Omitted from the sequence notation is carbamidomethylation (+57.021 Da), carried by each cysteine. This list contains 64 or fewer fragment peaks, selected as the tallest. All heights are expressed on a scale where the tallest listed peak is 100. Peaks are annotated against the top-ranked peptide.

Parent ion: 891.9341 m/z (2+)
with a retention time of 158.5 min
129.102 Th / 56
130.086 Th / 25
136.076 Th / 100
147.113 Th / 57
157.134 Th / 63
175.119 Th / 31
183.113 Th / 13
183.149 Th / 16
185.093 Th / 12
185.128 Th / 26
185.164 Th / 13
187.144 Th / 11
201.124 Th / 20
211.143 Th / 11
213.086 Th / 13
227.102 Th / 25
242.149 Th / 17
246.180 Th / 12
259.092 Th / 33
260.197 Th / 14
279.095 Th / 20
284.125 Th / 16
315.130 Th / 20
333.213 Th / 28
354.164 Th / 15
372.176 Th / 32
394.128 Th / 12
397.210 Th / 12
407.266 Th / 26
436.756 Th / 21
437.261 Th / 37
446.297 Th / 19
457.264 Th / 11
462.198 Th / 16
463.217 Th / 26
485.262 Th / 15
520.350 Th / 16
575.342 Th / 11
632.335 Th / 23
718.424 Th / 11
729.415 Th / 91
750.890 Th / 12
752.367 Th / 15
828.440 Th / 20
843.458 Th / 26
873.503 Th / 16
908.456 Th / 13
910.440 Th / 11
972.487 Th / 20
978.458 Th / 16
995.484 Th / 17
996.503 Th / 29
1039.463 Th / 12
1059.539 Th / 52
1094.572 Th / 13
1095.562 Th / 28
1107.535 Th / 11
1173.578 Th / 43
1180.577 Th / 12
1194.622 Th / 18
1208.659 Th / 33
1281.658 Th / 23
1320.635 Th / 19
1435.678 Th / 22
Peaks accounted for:
- 147.113: y1
- 246.180: y2
- 333.213: y3
- 446.297: y4
- 575.342: y5
- 729.415: y7
- 843.458: y8
- 972.487: y9
- 1059.539: y10
- 1173.578: y11
- 1320.635: y12
- 1435.678: y13
- 185.128: b2
- 463.217: b4
- 129.102: y1-H2O
- 130.086: y1-NH3
- 157.134: a2
- 183.113: internal-IS-H2O
- 201.124: internal-IS
- 279.095: internal-YD
- 284.125: internal-PGE
- 397.210: internal-PGEI
- 136.076: immonium Y
Proposed sequence: ALYDFNSENPGEISVK - very strong
Mods: none
Formula: C79H119N19O28
Theoretical neutral mass: 1781.8472 Da
Matched intensity: 51%
Bond coverage: 13 of 15
From protein: Sorting nexin (snx18a, A5PMM5)
Measured neutral mass: 1781.854 Da
Stretches of unproven order: A1-L2, P10-G11

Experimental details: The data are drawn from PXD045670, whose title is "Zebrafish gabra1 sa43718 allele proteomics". The sample derives from Danio rerio. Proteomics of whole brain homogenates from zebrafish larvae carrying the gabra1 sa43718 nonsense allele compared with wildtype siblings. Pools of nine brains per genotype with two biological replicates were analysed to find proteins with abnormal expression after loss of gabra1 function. Conditions of this sample: material: whole brain homogenate. Digestion: trypsin. Acquisition was done on Q Exactive.